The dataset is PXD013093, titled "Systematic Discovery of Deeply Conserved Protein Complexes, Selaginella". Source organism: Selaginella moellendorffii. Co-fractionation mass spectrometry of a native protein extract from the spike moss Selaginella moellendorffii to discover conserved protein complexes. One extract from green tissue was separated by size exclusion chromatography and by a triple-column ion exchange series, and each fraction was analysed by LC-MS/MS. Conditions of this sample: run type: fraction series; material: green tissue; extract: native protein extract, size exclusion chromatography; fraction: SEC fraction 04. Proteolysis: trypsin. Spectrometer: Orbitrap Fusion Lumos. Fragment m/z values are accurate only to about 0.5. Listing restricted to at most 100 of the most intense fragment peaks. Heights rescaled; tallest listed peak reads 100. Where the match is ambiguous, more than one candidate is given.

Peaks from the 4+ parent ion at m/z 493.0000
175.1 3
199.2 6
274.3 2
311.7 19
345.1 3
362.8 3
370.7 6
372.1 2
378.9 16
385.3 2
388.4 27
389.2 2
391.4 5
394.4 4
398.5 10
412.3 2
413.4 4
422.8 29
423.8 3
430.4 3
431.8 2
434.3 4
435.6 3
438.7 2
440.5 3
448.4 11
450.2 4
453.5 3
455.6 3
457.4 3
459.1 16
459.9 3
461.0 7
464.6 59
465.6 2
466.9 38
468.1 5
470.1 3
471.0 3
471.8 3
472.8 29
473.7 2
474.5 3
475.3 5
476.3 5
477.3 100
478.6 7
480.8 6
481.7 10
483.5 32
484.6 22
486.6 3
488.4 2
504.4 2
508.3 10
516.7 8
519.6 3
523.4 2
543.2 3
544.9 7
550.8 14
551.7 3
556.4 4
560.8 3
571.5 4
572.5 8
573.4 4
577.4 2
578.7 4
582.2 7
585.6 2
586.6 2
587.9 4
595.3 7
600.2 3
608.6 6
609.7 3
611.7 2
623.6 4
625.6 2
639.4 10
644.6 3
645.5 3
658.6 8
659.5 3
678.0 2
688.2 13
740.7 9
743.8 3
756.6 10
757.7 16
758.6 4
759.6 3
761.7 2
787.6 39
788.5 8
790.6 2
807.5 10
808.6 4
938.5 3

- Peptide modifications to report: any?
  Yes. On the peptide: oxidation on M3.

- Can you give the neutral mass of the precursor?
  Computed: 1967.971 Da. Method: (m/z − 1.00728) × 4.

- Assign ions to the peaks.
  483.5 [y4]; 398.5 [y7++]; 466.9 [y8++]; 516.7 [y9++]; 388.4 [y10+++]; 639.4 [y11++]; 688.2 [y12++]; 459.1 [y12+++]; 550.8 [y14+++]; 448.4 [b4]; 595.3 [b5]; 807.5 [b7]; 938.5 [b8]; 508.3 [y13+++ or y9-NH3++]; 808.6 [b7 iso1]

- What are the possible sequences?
  #1 DGM(ox)KFPDMVHALKPNPR (prob. 99%)

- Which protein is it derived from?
  Catalase (SELMODRAFT_178171, D8SAX7), residues 147 to 163; the same sequence is also encoded elsewhere (other genes: 1).

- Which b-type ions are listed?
  b4, b5, b7 and b8.